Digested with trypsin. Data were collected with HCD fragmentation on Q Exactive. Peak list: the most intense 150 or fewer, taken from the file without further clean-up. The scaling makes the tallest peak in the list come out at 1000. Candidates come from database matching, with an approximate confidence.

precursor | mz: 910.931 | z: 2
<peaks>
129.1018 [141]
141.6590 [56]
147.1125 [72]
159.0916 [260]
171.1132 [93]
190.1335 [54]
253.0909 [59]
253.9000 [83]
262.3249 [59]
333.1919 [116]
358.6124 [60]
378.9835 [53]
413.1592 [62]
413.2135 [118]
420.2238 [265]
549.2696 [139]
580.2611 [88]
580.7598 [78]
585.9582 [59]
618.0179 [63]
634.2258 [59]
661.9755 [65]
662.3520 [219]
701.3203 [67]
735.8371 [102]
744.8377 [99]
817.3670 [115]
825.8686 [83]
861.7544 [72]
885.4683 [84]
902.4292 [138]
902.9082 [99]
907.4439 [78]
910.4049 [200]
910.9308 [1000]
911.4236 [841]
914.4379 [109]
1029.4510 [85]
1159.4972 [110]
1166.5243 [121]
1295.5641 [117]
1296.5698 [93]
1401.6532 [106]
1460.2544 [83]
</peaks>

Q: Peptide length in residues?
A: Residues: 15.

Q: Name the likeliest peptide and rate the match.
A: GLQNIEHDHDIESWK
Estimated probability: 0.99

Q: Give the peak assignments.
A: 147.11 y_1 | 333.19 y_2 | 420.22 y_3 | 549.27 y_4 | 662.35 y_5 | 914.44 y_7 | 1029.45 y_8 | 1166.52 y_9 | 1295.56 y_10 | 825.87 y_13^2+ | 171.11 b_2 | 413.21 b_4 | 1159.50 b_10 | 580.26 b_10^2+ | 1401.65 b_12 | 701.32 b_12^2+ | 744.84 b_13^2+ | 129.10 y_1-H2O | 817.37 y_13-NH3^2+ | 735.84 b_13-H2O^2+ | 902.43 parent-NH3^2+ | 910.93 parent^2+ | 253.09 internal-HD | 159.09 immonium W | 580.76 b_10^2+ isotope | 1296.57 y_10 isotope

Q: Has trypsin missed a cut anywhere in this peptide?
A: Missed sites: 0.

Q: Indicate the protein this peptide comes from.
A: Tripeptidyl-peptidase 1 (NEMVEDRAFT_v1g242624, A7S3J9), residues 28 to 42.

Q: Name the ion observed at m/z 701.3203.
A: Peak at m/z 701.3203, assigned b_12^2+: the first 12 residues (GLQNIEHDHDIE), charge 2+.

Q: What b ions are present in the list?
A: b2, b4, b10, b12 and b13.